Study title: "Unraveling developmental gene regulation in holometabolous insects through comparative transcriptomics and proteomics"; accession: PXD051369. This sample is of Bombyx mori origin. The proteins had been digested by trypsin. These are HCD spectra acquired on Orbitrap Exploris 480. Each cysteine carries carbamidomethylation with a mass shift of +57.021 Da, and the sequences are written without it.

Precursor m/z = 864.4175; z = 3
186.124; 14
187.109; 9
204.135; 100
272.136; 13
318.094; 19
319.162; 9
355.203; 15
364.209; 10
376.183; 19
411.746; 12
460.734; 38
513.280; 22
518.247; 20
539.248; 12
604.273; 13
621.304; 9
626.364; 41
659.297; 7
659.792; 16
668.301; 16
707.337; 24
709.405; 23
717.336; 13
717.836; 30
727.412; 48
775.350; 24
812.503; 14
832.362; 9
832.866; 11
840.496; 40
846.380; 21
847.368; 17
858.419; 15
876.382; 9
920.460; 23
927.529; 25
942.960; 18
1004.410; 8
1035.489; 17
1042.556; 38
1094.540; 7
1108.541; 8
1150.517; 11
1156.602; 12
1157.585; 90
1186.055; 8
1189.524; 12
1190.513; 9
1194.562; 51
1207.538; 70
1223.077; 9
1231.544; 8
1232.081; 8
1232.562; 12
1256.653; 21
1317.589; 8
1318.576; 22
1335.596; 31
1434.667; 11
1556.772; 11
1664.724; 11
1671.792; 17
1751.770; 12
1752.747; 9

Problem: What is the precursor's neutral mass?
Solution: Multiplying (m/z − 1.00728) by 3 gives a neutral mass of 2590.231 Da.

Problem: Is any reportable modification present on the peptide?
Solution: Yes, specifically deamidation on N10.

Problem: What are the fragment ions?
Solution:
186.124: y2-H2O
187.109: y2-NH3
204.135: y2
272.136: b2
318.094: SN[Deamidated]D internal
319.162: y3
355.203: b7-H2O^2
364.209: b7^2
376.183: y4
411.746: b8-H2O^2
460.734: y9^2
513.280: b5
518.247: y10^2
539.248: y5
604.273: y12^2
626.364: b6
659.297: y13-H2O^2
659.792: y13-NH3^2
668.301: y13^2
707.337: y7
709.405: b7-H2O
717.836: y14^2
727.412: b7
775.350: y15^2
812.503: a8
832.866: y16^2
840.496: b8
858.419: precursor-H2O^3
876.382: y17^2
920.460: y9
927.529: b9
942.960: b18^2
1035.489: y10
1042.556: b10
1108.541: b21^2
1150.517: y11
1157.585: b11
1186.055: b23-NH3^2
1189.524: y12-H2O
1190.513: y12-NH3
1194.562: b23^2
1207.538: y12
1223.077: b24^2
1256.653: b12
1317.589: y13-H2O
1318.576: y13-NH3
1335.596: y13
1434.667: y14
1556.772: b15
1664.724: y16
1671.792: b16

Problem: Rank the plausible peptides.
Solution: RDGLALTLSN[Deamidated]DVQGDDGRPAYGDGK (0.99)

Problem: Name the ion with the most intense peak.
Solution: m/z 204.135 is labelled y2, which refers to the last 2 residues (GK), charge 1+.

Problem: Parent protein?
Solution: Low molecular mass lipoprotein 3 (LP3, Q00802), residues 113 to 137 (other genes whose proteins hold it: 2).